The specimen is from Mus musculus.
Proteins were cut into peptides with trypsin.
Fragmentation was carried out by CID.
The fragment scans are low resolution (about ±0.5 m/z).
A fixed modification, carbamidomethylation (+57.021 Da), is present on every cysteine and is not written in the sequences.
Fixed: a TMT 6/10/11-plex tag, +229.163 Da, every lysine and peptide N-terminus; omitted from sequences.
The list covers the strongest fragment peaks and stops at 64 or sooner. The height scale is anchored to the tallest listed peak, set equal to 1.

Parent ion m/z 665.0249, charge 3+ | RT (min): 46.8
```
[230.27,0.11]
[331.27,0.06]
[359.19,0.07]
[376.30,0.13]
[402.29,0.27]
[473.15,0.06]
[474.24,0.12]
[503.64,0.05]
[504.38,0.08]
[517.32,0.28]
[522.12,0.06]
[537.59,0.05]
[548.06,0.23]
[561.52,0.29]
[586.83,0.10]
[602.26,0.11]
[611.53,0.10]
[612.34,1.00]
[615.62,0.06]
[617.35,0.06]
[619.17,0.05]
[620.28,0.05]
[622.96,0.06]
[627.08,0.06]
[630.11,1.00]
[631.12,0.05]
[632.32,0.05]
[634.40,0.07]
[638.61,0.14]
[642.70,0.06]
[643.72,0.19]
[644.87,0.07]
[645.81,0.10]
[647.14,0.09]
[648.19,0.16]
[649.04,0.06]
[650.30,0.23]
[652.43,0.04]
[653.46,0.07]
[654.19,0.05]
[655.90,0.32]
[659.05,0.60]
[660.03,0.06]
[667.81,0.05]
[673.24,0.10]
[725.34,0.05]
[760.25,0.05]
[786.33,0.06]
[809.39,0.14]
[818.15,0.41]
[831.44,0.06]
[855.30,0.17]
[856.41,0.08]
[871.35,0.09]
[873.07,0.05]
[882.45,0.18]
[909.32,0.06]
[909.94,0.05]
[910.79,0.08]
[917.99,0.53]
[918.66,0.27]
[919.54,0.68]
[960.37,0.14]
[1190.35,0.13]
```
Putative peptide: EGQDTAETEIASRK
Estimated confidence: 0.99
Calculated monoisotopic mass: 1992.0529 Da | Precursor error: -0.0 ppm | Explained intensity: 21% | Bonds covered: 10 of 13 | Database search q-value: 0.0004 | Protein match: MKIAA0044 protein (Ppp2r5c, Q6ZQK4) | Protein positions: 40-53 | Protein's organism: Mus musculus | Stretches of unproven order: G2-Q3, T8-E9, S12-R13
Marked peaks:
818.15	y13^2
517.32	y7^2
402.29	y5^2
960.37	b7
1190.35	b9
376.30	y1
602.26	y3-NH3
586.83	b9-H2O^2
673.24	y4-NH3
831.44	b6
786.33	y5-NH3
617.35	y9^2
522.12	b8-H2O^2
667.81	y10^2
619.17	y3
725.34	y11^2
760.25	b5
652.43	b10^2